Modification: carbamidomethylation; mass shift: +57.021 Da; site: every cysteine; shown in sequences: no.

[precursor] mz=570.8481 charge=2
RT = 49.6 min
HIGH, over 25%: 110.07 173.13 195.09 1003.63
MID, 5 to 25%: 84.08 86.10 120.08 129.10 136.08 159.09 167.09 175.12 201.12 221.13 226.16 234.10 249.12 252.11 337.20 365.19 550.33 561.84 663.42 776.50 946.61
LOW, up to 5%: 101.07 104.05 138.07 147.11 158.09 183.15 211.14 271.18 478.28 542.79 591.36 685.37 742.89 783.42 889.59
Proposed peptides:
  HGGILLYVLR | near certain, 99%
Elemental formula: C54H89N15O12; Calculated monoisotopic mass: 1139.6815 Da; Mass error: +0.1 ppm; Source protein: Aconitate hydratase A (acnA, Q0RP21)
Explained peaks: {"y1": 175.12, "y4": 550.33, "y5": 663.42, "y6": 776.50, "y7": 889.59, "y8": 946.61, "y9": 1003.63, "b2": 195.09, "b3": 252.11, "b4": 365.19, "b5": 478.28, "b6": 591.36, "y1-17": 158.09, "y2-17": 271.18, "b3-18": 234.10, "a2": 167.09, "a4": 337.20, "p-18^2": 561.84, "imm. L/I": 86.10, "imm. H": 110.07, "imm. Y": 136.08}

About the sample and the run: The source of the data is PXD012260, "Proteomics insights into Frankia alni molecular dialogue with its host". The sample derives from Frankia alni ACN14a. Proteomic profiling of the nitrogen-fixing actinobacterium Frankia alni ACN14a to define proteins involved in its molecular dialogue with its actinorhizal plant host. Sample conditions: strain: ACN14a. Peptides were produced with trypsin as the protease. Instrument = Q Exactive.